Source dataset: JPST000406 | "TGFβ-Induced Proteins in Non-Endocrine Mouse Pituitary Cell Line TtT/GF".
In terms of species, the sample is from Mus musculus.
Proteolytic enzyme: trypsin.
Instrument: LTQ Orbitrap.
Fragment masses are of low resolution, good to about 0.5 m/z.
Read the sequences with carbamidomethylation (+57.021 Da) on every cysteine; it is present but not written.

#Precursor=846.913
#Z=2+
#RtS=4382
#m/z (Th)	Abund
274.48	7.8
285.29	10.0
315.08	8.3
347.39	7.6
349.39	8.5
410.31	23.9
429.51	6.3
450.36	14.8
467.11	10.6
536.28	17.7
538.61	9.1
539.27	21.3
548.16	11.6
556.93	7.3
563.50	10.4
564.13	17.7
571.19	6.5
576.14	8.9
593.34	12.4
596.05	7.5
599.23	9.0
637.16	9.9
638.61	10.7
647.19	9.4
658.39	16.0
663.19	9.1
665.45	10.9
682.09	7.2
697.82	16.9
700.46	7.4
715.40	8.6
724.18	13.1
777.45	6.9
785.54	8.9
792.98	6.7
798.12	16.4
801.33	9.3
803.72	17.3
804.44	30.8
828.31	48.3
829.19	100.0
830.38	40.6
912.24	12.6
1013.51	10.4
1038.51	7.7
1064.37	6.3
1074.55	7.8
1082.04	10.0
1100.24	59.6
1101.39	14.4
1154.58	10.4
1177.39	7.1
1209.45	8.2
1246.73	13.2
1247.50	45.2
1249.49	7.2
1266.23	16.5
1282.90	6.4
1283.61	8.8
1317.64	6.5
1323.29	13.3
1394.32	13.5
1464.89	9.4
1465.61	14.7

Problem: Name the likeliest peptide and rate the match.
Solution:
- NIAFFSTNCVEGTAR[Label:13C(6)] (prob. 99%)

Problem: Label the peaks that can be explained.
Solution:
mz,ion
410.31,y4
539.27,y5
798.12,y7
912.24,y8
1013.51,y9
1100.24,y10
1247.50,y11
697.82,y12++
1465.61,y13
593.34,b5
1154.58,b10
1283.61,b11
576.14,b5-NH3
663.19,b6-NH3
1038.51,b9-NH3
1101.39,y10 13C

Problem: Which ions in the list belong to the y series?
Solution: y4, y5, y7, y8, y9, y10, y11, y12 and y13.

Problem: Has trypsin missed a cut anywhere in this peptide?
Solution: None present.

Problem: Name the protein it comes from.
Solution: Sodium/potassium-transporting ATPase subunit alpha-1 (Atp1a1, Q8VDN2), residues 241 to 255.

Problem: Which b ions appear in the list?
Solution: b5, b10 and b11.